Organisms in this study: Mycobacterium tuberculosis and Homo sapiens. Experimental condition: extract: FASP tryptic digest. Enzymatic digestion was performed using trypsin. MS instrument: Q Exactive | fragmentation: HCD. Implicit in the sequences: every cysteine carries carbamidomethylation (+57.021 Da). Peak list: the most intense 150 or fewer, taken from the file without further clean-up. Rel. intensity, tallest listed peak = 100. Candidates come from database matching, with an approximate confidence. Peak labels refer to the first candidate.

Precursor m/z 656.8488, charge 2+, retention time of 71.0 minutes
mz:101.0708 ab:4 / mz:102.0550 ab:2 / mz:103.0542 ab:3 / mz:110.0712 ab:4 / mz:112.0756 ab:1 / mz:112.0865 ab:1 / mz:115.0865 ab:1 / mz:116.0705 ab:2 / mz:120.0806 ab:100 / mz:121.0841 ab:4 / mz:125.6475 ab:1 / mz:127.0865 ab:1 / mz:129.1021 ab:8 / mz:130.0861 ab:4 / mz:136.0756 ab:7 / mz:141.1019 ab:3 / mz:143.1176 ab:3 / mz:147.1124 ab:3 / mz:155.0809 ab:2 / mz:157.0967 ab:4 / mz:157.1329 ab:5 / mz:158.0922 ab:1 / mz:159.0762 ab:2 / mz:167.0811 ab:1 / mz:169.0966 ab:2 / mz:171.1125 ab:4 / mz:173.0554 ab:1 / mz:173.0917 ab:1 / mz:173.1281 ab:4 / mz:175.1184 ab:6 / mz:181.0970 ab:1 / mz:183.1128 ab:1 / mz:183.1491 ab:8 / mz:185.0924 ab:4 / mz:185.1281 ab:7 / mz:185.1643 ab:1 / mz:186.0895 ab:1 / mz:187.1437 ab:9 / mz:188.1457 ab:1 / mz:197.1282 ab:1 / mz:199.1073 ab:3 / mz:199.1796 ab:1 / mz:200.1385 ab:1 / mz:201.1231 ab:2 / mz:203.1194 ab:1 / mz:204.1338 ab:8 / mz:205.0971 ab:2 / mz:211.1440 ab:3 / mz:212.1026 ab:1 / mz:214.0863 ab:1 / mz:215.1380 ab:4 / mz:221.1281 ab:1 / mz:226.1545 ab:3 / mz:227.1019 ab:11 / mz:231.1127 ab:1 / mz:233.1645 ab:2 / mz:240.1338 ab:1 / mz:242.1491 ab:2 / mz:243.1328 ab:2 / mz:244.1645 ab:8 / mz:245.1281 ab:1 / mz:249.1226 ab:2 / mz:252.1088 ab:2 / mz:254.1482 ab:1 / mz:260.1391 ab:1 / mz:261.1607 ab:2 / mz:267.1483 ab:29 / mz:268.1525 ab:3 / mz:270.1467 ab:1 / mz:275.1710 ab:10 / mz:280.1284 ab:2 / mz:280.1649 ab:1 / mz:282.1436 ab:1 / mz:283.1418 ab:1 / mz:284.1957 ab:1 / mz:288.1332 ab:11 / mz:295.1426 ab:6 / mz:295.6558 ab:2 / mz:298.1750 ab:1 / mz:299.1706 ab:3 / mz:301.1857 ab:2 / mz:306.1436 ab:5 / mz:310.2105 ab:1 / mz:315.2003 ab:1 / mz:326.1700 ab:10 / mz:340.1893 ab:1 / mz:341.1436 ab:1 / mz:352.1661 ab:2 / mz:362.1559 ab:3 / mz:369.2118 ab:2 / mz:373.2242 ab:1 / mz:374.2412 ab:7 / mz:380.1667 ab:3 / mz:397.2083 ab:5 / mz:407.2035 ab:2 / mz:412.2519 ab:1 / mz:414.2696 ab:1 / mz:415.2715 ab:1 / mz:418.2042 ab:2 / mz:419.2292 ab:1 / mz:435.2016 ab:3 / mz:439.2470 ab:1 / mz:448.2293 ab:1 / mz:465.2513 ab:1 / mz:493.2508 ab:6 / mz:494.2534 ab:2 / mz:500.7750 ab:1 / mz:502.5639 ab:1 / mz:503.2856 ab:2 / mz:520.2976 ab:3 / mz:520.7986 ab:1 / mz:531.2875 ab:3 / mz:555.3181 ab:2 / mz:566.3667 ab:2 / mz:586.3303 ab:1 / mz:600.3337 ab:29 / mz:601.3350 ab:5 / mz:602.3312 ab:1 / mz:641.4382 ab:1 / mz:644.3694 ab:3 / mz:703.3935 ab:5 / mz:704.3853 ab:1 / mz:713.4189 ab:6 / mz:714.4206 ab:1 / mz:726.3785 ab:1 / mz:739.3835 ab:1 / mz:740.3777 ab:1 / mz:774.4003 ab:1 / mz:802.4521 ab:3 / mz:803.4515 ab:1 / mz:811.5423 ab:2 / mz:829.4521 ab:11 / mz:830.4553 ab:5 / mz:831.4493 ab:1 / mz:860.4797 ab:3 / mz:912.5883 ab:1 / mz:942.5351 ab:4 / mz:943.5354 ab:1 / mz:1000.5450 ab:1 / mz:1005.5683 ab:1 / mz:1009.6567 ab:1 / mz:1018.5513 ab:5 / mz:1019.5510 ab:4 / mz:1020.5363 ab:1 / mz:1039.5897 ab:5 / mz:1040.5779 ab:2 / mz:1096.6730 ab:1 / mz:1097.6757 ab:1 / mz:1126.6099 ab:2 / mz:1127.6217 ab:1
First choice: none found